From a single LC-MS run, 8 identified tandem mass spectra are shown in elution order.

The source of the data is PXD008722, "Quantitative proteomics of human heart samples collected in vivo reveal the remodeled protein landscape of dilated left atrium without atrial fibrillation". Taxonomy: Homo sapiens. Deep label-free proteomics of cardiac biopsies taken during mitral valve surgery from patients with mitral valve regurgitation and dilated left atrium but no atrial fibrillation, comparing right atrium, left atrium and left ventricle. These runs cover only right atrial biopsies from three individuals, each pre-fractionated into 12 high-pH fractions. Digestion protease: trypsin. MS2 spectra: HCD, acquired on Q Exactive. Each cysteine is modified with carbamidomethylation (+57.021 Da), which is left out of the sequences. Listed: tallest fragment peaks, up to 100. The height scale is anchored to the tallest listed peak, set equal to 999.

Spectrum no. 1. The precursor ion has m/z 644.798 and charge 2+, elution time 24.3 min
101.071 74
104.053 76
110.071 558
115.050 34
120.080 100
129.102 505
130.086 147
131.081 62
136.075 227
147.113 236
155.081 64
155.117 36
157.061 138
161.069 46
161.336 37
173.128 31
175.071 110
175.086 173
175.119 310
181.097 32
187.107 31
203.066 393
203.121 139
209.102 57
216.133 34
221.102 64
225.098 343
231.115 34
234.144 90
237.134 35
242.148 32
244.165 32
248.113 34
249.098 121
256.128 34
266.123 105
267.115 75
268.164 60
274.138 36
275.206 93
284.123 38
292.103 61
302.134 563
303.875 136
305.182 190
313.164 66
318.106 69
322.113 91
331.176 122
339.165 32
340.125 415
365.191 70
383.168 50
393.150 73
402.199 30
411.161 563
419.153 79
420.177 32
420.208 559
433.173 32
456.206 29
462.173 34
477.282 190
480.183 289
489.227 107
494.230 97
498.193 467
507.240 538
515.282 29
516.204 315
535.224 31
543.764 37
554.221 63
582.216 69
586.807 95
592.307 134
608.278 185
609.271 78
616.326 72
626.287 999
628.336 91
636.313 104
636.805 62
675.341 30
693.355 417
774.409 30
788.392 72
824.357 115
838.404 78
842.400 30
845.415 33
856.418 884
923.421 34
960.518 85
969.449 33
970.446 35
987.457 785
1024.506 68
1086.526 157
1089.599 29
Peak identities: 104.053 -> imm M; 129.102 -> y1-H2O; 130.086 -> y1-NH3; 136.075 -> imm Y; 147.113 -> y1; 175.071 -> a2; 203.066 -> b2; 274.138 -> a3; 275.206 -> y2; 284.123 -> b3-H2O; 302.134 -> b3; 419.153 -> TDW[Oxidation] internal; 433.173 -> b4; 477.282 -> y3; 494.230 -> y7++; 543.764 -> y8++; 582.216 -> YTDW[Oxidation] internal; 592.307 -> y4; 675.341 -> y5-H2O; 693.355 -> y5; 838.404 -> y6-H2O; 856.418 -> y6; 969.449 -> y7-H2O; 970.446 -> y7-H2O 13C; 987.457 -> y7; 1086.526 -> y8
Match: SDVMYTDW[Oxidation]KK
Assignment confidence: 0.90
Mods: oxidation on W8
Theoretical neutral mass: 1287.5805 Da
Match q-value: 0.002
Observed mass: 1287.581 Da

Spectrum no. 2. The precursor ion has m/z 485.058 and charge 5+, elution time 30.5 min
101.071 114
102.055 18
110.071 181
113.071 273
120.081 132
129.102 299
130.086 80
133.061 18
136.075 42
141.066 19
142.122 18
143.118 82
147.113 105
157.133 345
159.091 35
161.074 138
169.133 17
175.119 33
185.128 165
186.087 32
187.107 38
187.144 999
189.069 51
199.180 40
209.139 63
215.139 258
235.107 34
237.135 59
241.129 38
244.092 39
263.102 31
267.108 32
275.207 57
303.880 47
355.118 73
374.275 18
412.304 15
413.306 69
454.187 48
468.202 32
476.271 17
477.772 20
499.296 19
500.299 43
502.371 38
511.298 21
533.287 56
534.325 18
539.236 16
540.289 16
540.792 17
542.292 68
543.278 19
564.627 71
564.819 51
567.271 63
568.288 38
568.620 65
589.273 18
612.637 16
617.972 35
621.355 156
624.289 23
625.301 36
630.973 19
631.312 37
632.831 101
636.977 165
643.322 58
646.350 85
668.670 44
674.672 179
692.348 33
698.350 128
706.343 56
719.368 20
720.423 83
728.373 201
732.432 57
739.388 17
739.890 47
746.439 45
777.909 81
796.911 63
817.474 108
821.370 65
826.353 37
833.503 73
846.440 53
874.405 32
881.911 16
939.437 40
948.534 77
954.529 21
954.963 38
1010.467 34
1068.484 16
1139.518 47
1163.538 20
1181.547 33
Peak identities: 102.055 -> imm E; 110.071 -> imm H; 129.102 -> y1-H2O; 130.086 -> y1-NH3; 147.113 -> y1; 157.133 -> LA-CO internal; 185.128 -> LA internal; 187.144 -> a2; 209.139 -> HV-CO internal; 215.139 -> b2; 237.135 -> HV internal; 267.108 -> EH internal; 275.207 -> y2; 355.118 -> GCH internal; 374.275 -> y3; 454.187 -> GCHV internal; 468.202 -> LGCH internal; 477.772 -> y8++; 502.371 -> y4; 533.287 -> y9-H2O++; 542.292 -> y9++; 564.627 -> y15+++; 617.972 -> y16+++; 636.977 -> y17+++; 643.322 -> y11++; 674.672 -> y18+++; 698.350 -> y19+++; 719.368 -> y13-H2O++; 728.373 -> y13++; 746.439 -> y6; 777.909 -> y14++; 817.474 -> y7; 846.440 -> y15++; 954.529 -> y8; 954.963 -> y17++
Match: TLLALGCHVGISDEHAEDKVKK isolated at M+1
Assignment confidence: 0.99
Mods: only the fixed ones
Theoretical neutral mass: 2419.2529 Da
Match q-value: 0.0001
Observed mass: 2420.254 Da (M+1 peak)

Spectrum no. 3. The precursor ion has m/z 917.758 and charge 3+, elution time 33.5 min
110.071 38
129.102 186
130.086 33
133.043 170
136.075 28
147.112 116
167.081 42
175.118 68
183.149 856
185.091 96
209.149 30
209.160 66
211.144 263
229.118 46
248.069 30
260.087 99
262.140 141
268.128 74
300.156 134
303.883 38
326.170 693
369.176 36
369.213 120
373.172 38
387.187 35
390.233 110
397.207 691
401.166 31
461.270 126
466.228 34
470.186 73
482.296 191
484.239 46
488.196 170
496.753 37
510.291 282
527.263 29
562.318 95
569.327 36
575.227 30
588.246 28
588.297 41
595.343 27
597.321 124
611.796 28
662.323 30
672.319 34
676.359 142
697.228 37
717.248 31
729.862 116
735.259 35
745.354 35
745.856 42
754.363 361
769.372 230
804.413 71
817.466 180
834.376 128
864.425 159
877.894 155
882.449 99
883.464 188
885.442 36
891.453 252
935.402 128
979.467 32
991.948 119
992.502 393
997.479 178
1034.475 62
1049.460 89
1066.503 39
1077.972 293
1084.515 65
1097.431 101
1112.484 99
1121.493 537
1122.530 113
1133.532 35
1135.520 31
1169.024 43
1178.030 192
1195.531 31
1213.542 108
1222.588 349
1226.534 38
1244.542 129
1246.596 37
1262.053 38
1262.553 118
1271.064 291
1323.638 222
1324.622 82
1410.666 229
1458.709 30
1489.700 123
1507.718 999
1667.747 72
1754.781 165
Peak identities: 129.102 -> y1-H2O; 130.086 -> y1-NH3; 133.043 -> imm C(cam); 147.112 -> y1; 167.081 -> PS-H2O internal; 183.149 -> a2; 185.091 -> PS internal; 211.144 -> b2; 229.118 -> ID internal; 248.069 -> SC internal; 260.087 -> SGD internal; 262.140 -> y2; 300.156 -> IDA internal; 326.170 -> b3; 369.213 -> a4; 373.172 -> LSGD internal; 387.187 -> DALS internal; 390.233 -> y3; 397.207 -> b4; 401.166 -> GDLD internal; 461.270 -> y4; 482.296 -> a5; 496.753 -> y9++; 510.291 -> b5; 562.318 -> y5; 569.327 -> a6; 597.321 -> b6; 611.796 -> y11++; 662.323 -> y12++; 676.359 -> y6; 745.354 -> y14-H2O++; 745.856 -> y14-NH3++; 754.363 -> y14++; 769.372 -> b8; 804.413 -> y7; 834.376 -> y15++; 877.894 -> y16++; 882.449 -> b9; 891.453 -> y8; 935.402 -> y17++; 979.467 -> b10-H2O; 991.948 -> y18++; 992.502 -> y9; 997.479 -> b10; 1049.460 -> y19++; 1066.503 -> b11-H2O; 1077.972 -> y20++; 1084.515 -> b11; 1112.484 -> y21-H2O++; 1121.493 -> y21++; 1169.024 -> y22-H2O++; 1178.030 -> y22++; 1213.542 -> y23++; 1222.588 -> y11; 1226.534 -> b12-H2O; 1244.542 -> b12; 1262.053 -> y24-H2O++; 1262.553 -> y24-NH3++; 1271.064 -> y24++; 1323.638 -> y12; 1410.666 -> y13; 1489.700 -> y14-H2O; 1507.718 -> y14; 1667.747 -> y15; 1754.781 -> y16
Match: PIDALSGDLDSCPSTTETSQNTAKDK
Assignment confidence: 0.99
Mods: only the fixed ones
Theoretical neutral mass: 2750.2552 Da
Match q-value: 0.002
Observed mass: 2750.252 Da

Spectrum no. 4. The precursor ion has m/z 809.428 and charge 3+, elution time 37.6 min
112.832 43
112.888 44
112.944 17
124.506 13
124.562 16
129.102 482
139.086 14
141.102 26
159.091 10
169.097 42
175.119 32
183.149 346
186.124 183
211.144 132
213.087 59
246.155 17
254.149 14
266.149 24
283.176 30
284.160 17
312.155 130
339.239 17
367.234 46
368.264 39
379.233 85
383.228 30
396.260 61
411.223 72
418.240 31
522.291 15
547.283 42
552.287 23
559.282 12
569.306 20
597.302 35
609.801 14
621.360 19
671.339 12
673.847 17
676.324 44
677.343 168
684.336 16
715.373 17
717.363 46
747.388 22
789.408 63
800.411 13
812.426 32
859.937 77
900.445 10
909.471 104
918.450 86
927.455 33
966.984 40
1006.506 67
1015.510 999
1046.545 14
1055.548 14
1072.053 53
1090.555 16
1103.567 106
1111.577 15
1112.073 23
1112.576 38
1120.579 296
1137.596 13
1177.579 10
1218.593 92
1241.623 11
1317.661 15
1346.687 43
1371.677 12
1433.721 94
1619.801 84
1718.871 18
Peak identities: 159.091 -> imm W; 169.097 -> b2-NH3; 175.119 -> y1; 183.149 -> PI-CO internal; 186.124 -> b2; 211.144 -> PI internal; 213.087 -> PD internal; 246.155 -> y2; 266.149 -> b3-NH3; 283.176 -> b3; 312.155 -> PDV internal; 339.239 -> KPI internal; 368.264 -> a4; 379.233 -> b4-NH3; 396.260 -> b4; 411.223 -> PDVV internal; 418.240 -> y4; 522.291 -> PIPDV internal; 547.283 -> y5; 552.287 -> y10++; 597.302 -> PDVVW internal; 609.801 -> y11++; 621.360 -> PIPDVV internal; 673.847 -> y12++; 676.324 -> y6; 684.336 -> PDVVWS internal; 717.363 -> y13++; 747.388 -> y20+++; 789.408 -> y7; 859.937 -> y15++; 900.445 -> y8-H2O; 909.471 -> y16++; 918.450 -> y8; 966.984 -> y17++; 1006.506 -> y18-H2O++; 1015.510 -> y18++; 1046.545 -> y9; 1072.053 -> y19++; 1090.555 -> b20++; 1103.567 -> y10; 1111.577 -> y20-H2O++; 1112.073 -> y20-NH3++; 1112.576 -> y20-NH3++ 13C; 1120.579 -> y20++; 1218.593 -> y11; 1346.687 -> y12; 1433.721 -> y13; 1619.801 -> y14; 1718.871 -> y15
Match: GKPIPDVVWSKDGKELEETAAR isolated at M+1
Assignment confidence: 0.99
Mods: none
Theoretical neutral mass: 2424.2649 Da
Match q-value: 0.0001
Observed mass: 2425.262 Da (M+1 peak)

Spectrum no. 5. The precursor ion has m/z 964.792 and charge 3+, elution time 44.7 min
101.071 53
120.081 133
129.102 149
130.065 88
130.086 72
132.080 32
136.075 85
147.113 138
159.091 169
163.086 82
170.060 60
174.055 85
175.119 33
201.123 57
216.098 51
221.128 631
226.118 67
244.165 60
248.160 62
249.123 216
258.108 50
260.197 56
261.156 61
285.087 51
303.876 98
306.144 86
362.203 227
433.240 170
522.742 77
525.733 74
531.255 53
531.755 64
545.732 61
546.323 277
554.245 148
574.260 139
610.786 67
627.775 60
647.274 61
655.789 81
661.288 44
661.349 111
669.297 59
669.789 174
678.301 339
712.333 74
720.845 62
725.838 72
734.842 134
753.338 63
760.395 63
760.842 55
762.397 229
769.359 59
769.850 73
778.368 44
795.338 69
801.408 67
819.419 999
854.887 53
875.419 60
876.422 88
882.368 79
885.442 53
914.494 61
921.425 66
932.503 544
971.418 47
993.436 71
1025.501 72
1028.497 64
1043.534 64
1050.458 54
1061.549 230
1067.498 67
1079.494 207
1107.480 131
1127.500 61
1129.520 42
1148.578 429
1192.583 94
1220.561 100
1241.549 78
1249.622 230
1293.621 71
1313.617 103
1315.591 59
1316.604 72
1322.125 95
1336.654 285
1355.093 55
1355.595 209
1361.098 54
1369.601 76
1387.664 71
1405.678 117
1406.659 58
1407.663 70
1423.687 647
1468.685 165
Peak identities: 120.081 -> imm F; 129.102 -> y1-H2O; 130.086 -> y1-NH3; 147.113 -> y1; 201.123 -> SI internal; 216.098 -> NT internal; 221.128 -> a2; 226.118 -> GPA internal; 248.160 -> y2; 249.123 -> b2; 306.144 -> b3; 362.203 -> y3; 433.240 -> y4; 546.323 -> y5; 661.349 -> y6; 669.297 -> b13-H2O++; 669.789 -> b13-NH3++; 678.301 -> b13++; 725.838 -> b14-H2O++; 734.842 -> b14++; 762.397 -> y7; 769.359 -> b15-H2O++; 769.850 -> b15-NH3++; 801.408 -> y8-H2O; 819.419 -> y8; 914.494 -> y9-H2O; 932.503 -> y9; 1043.534 -> y10-H2O; 1061.549 -> y10; 1127.500 -> b11; 1148.578 -> y11; 1241.549 -> b12; 1249.622 -> y12; 1293.621 -> y25++; 1322.125 -> y26++; 1336.654 -> y13; 1355.595 -> b13; 1405.678 -> y14-H2O; 1406.659 -> y14-NH3; 1407.663 -> y14-NH3 13C; 1423.687 -> y14; 1468.685 -> b14
Match: TFGPASISHDNNNISSTSELGTDLANTK isolated at M+1
Assignment confidence: 0.99
Mods: none
Theoretical neutral mass: 2890.3581 Da
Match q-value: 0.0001
Observed mass: 2891.354 Da (M+1 peak)

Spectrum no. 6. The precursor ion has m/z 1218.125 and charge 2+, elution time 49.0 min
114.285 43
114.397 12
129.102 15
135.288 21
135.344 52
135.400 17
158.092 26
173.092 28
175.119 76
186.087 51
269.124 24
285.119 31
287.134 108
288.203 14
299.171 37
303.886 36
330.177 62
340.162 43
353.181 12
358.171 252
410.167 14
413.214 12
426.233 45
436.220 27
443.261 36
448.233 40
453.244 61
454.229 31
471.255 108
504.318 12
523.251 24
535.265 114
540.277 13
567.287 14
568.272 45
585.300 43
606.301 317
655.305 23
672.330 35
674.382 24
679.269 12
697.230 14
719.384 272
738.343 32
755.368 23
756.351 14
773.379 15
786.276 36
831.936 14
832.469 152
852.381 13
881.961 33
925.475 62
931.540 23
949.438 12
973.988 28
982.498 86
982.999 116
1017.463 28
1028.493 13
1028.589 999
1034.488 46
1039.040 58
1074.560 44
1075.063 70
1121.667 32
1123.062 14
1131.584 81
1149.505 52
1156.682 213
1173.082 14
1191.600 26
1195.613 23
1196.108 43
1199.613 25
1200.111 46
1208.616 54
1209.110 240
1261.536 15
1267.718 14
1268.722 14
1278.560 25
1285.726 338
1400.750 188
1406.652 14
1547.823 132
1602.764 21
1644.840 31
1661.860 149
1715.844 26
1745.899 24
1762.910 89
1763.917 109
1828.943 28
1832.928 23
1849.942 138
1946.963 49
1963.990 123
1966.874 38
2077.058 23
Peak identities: 158.092 -> y1-NH3; 173.092 -> b2; 175.119 -> y1; 186.087 -> AN internal; 269.124 -> b3-H2O; 287.134 -> b3; 288.203 -> y2; 299.171 -> NAL internal; 330.177 -> a4; 340.162 -> b4-H2O; 358.171 -> b4; 413.214 -> NALN internal; 443.261 -> a5; 448.233 -> y3; 453.244 -> b5-H2O; 454.229 -> b5-NH3; 471.255 -> b5; 535.265 -> y4; 567.287 -> b6-H2O; 568.272 -> b6-NH3; 585.300 -> b6; 606.301 -> y5; 655.305 -> b7-NH3; 672.330 -> b7; 719.384 -> y6; 755.368 -> b8-H2O; 756.351 -> b8-NH3; 773.379 -> b8; 832.469 -> y7; 881.961 -> y15++; 925.475 -> y16++; 931.540 -> y8; 973.988 -> y17-NH3++; 982.498 -> y17++; 982.999 -> y17++ 13C; 1017.463 -> b10-NH3; 1028.589 -> y9; 1034.488 -> b10; 1039.040 -> y18++; 1074.560 -> y19++; 1075.063 -> y19++ 13C; 1123.062 -> y20-NH3++; 1131.584 -> y20++; 1149.505 -> b11; 1156.682 -> y10; 1208.616 -> precursor-H2O++; 1209.110 -> precursor-NH3++; 1261.536 -> b12-NH3; 1267.718 -> y11-H2O; 1268.722 -> y11-H2O 13C; 1278.560 -> b12; 1285.726 -> y11; 1400.750 -> y12; 1406.652 -> b13; 1547.823 -> y13; 1602.764 -> b15; 1644.840 -> y14-NH3; 1661.860 -> y14; 1715.844 -> b16; 1745.899 -> y15-NH3; 1762.910 -> y15; 1763.917 -> y15 13C; 1828.943 -> b17; 1832.928 -> y16-NH3; 1849.942 -> y16; 1946.963 -> y17-NH3; 1963.990 -> y17; 2077.058 -> y18
Match: TANALNSTNFDEKPVIIASCLR isolated at M+1
Assignment confidence: 0.99
Mods: only the fixed ones
Theoretical neutral mass: 2433.2322 Da
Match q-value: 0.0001
Observed mass: 2434.235 Da (M+1 peak)

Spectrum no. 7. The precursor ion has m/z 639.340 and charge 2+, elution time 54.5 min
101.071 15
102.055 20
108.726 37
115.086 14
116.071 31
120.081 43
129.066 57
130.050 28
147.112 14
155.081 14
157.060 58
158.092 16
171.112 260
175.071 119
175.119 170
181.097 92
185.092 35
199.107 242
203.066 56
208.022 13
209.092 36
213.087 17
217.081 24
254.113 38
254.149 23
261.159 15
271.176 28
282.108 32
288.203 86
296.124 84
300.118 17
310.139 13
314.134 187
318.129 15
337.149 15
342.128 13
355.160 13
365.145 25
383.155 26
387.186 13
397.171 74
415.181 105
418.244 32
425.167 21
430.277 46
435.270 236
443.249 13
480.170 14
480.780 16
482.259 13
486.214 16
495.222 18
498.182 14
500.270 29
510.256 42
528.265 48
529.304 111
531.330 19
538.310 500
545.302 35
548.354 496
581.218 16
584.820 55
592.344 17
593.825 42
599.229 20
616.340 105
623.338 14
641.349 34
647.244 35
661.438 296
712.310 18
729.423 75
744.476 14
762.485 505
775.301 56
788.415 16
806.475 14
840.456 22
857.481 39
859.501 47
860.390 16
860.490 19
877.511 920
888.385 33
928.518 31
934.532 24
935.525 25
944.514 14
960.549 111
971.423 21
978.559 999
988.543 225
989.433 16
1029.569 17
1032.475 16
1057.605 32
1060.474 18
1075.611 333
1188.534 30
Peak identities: 120.081 -> imm F; 158.092 -> y1-NH3; 171.112 -> PT-CO internal; 175.071 -> a2; 175.119 -> y1; 181.097 -> PT-H2O internal; 185.092 -> SP internal; 199.107 -> PT internal; 203.066 -> b2; 217.081 -> TD internal; 261.159 -> LF internal; 271.176 -> y2-NH3; 282.108 -> b3-H2O; 288.203 -> y2; 296.124 -> PTD-H2O internal; 300.118 -> b3; 314.134 -> PTD internal; 318.129 -> TDT internal; 383.155 -> b4-H2O; 415.181 -> PTDT internal; 418.244 -> y3-NH3; 435.270 -> y3; 443.249 -> DTIL internal; 480.780 -> y8-H2O++; 498.182 -> b5-H2O; 528.265 -> PTDTI internal; 529.304 -> y9-H2O++; 531.330 -> y4-NH3; 538.310 -> y9++; 548.354 -> y4; 599.229 -> b6-H2O; 641.349 -> PTDTIL internal; 661.438 -> y5; 712.310 -> b7-H2O; 744.476 -> y6-H2O; 762.485 -> y6; 859.501 -> y7-H2O; 860.490 -> y7-NH3; 877.511 -> y7; 960.549 -> y8-H2O; 978.559 -> y8; 1057.605 -> y9-H2O; 1075.611 -> y9
Match: N[Deamidated]SPTDTILFIR
Assignment confidence: 0.98
Mods: deamidation on N1
Theoretical neutral mass: 1276.6663 Da
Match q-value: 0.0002
Observed mass: 1276.665 Da

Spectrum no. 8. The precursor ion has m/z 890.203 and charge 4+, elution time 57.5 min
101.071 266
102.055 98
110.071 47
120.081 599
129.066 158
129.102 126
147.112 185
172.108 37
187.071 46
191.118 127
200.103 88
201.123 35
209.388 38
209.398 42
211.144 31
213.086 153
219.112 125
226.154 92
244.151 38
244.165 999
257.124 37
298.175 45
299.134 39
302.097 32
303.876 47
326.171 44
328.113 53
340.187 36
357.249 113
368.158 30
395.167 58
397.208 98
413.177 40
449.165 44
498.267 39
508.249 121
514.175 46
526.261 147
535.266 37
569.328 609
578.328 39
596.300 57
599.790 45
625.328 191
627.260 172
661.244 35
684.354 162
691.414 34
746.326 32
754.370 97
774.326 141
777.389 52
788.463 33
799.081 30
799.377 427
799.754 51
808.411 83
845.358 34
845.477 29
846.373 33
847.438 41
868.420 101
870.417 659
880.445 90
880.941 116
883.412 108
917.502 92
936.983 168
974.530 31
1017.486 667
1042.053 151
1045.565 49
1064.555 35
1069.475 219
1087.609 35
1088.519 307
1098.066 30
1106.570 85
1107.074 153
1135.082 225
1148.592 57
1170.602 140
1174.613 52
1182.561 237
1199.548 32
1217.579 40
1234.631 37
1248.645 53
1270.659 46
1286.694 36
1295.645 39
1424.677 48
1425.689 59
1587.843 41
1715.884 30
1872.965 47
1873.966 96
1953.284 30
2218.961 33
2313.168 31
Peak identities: 101.071 -> imm Q; 102.055 -> imm E; 110.071 -> imm H; 120.081 -> imm F; 129.066 -> GA internal; 129.102 -> y1-H2O; 147.112 -> y1; 172.108 -> AQ-CO internal; 187.071 -> EG internal; 191.118 -> AF-CO internal; 200.103 -> AQ internal; 211.144 -> LP internal; 213.086 -> DP internal; 219.112 -> AF internal; 226.154 -> y2-H2O; 244.165 -> y2; 257.124 -> GAQ internal; 299.134 -> b4; 302.097 -> ADD internal; 326.171 -> PDI internal; 328.113 -> DDP internal; 340.187 -> PLE internal; 357.249 -> y3; 395.167 -> b6-H2O; 397.208 -> PLEG internal; 413.177 -> b6; 449.165 -> FADD internal; 498.267 -> a7; 508.249 -> b7-H2O; 526.261 -> b7; 569.328 -> y5; 596.300 -> PLEGAQ internal; 599.790 -> y11-H2O++; 625.328 -> b8; 684.354 -> y6; 754.370 -> b9; 799.377 -> y7; 870.417 -> y8; 880.445 -> b18++; 880.941 -> b18++ 13C; 883.412 -> b10; 936.983 -> b19++; 1017.486 -> y9; 1042.053 -> b21++; 1069.475 -> b12; 1088.519 -> y10; 1106.570 -> b22++; 1107.074 -> b22++ 13C; 1135.082 -> b23++; 1170.602 -> b24++; 1182.561 -> b13; 1199.548 -> y11-NH3; 1234.631 -> b25++; 1295.645 -> b14; 1424.677 -> b15; 1425.689 -> b15 13C; 1872.965 -> b19; 1873.966 -> b19 13C
Match: SGPGGGLVEEGELIEVVHLPLEGAQAFADDPDIPK isolated at M+2
Assignment confidence: 0.98
Mods: none
Theoretical neutral mass: 3554.7781 Da
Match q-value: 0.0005
Observed mass: 3556.783 Da (M+2 peak)